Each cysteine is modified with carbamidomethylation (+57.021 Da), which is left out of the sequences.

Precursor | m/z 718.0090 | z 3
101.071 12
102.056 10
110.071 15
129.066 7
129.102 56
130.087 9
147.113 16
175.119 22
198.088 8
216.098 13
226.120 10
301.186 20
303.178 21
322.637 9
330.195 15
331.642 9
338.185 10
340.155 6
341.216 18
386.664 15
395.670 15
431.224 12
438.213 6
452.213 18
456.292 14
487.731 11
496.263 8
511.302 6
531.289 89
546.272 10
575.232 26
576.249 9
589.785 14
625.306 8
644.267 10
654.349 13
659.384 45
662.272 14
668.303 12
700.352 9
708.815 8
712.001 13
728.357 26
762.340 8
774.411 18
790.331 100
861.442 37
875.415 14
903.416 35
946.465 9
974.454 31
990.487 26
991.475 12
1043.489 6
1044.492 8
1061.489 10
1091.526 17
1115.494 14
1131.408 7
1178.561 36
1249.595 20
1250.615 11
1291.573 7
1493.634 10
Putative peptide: RDSSESQLASTESDKPTTGR - 99%
PTMs: none; Theoretical neutral mass: 2151.0040 Da; Error: +0.6 ppm; Share of listed intensity explained: 64%; From protein: Protein ARK2N (ARK2N, Q96B23); Protein positions: 64-83; Observed mass: 2151.005 Da
Marked peaks: 101.071: imm Q; 102.056: imm E; 175.119: y1; 198.088: internal SQ-18; 216.098: internal SQ; 322.637: b6-18^2+; 330.195: y6^2+; 331.642: b6^2+; 386.664: b7-18^2+; 395.670: b7^2+; 431.224: y8^2+; 452.213: b8^2+; 487.731: b9^2+; 531.289: y5; 546.272: y10^2+; 589.785: y11^2+; 625.306: y12^2+; 644.267: b6-18; 659.384: y6; 662.272: b6; 712.001: precursor-18^3+; 762.340: a7; 774.411: y7; 790.331: b7; 861.442: y8; 903.416: b8; 974.454: b9; 990.487: y9; 1061.489: b10; 1091.526: y10; 1178.561: y11; 1249.595: y12; 1291.573: b12; 1493.634: b14

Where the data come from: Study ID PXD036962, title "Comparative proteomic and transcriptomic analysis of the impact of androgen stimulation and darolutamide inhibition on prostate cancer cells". Sample origin: Homo sapiens. Conditions of this sample: strain: VCaP; material: prostate cancer cell line. The digest was prepared with trypsin. Acquisition details: instrument Q Exactive Plus, fragmentation HCD.